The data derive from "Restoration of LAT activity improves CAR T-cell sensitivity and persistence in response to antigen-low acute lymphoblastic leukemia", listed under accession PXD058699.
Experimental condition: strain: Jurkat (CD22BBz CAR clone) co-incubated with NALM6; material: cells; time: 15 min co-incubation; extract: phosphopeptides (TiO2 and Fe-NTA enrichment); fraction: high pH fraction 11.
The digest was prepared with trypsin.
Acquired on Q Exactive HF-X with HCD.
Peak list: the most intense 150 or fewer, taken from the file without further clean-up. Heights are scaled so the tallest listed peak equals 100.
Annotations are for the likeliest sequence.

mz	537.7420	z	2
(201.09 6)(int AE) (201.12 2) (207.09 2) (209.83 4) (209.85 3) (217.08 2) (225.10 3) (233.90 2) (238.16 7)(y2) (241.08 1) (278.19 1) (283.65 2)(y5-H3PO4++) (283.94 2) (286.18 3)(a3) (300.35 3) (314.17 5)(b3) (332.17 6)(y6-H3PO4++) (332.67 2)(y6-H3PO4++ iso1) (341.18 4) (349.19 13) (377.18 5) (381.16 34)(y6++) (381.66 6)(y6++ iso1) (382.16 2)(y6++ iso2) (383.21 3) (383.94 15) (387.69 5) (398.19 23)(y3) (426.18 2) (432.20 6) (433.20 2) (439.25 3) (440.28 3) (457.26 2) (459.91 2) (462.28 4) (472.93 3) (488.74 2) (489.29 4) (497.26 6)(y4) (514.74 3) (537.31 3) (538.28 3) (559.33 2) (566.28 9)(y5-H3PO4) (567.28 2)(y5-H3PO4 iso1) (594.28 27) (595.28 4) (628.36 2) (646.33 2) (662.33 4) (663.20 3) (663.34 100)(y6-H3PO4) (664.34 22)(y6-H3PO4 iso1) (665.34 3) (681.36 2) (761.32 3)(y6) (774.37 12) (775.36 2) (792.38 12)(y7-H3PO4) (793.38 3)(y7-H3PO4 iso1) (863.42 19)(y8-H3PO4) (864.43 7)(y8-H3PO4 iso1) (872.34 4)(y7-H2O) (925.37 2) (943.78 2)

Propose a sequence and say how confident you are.
IAEPS(+79.97)VC(+57.02)GR(+6.02)
Reliability: very strong